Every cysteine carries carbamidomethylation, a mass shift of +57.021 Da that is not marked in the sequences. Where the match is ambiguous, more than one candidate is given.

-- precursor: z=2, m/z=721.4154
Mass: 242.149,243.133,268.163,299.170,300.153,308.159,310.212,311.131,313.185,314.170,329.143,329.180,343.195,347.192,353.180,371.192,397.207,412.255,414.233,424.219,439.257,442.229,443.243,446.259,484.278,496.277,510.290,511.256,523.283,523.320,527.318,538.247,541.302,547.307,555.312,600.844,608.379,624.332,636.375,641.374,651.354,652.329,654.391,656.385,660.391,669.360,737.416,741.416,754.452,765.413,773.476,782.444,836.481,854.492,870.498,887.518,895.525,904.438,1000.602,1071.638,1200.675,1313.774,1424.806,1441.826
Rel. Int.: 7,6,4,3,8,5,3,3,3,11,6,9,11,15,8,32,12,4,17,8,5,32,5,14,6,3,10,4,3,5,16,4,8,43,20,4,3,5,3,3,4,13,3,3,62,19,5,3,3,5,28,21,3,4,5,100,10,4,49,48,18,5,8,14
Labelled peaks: [(347.19, "y3+ +EAK"), (446.26, "y4+ +V"), (547.31, "y5+ +T"), (660.39, "y6+ +L"), (773.48, "y7+ +I"), (887.52, "y8+ +N"), (1000.60, "y9+ +I"), (1071.64, "y10+ +A"), (1200.68, "y11+ +E"), (600.84, "y11++"), (1313.77, "y12+ +L"), (242.15, "b3+ +AGL"), (371.19, "b4+ +E"), (442.23, "b5+ +A"), (555.31, "b6+ +I"), (669.36, "b7+ +N"), (782.44, "b8+ +I"), (895.53, "b9+ +L"), (329.18, "y3-H2O+"), (870.50, "y8-NH3+"), (527.32, "y10-H2O++"), (353.18, "b4-H2O+"), (424.22, "b5-H2O+"), (652.33, "b7-NH3+"), (765.41, "b8-NH3+"), (343.20, "a4+"), (414.23, "a5+"), (1441.83, "parent+"), (243.13, "internal-LE"), (299.17, "internal-AIN"), (300.15, "internal-GLE"), (314.17, "internal-LEA"), (412.26, "internal-AINI")]
Candidate: AGLEAINILTVEAK, probability 0.99
Protein: Valine--tRNA ligase (valS, Q9A8N3); Position in protein: 308-321; Organism: Caulobacter vibrioides; Precursor neutral mass: 1440.816 Da

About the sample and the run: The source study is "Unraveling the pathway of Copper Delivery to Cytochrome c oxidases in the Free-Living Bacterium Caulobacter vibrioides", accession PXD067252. The sample was obtained from Caulobacter vibrioides NA1000. Recorded for this sample: strain: NA1000; material: whole cells. Enzymatic digestion was performed using trypsin. For these measurements the instrument was timsTOF Pro.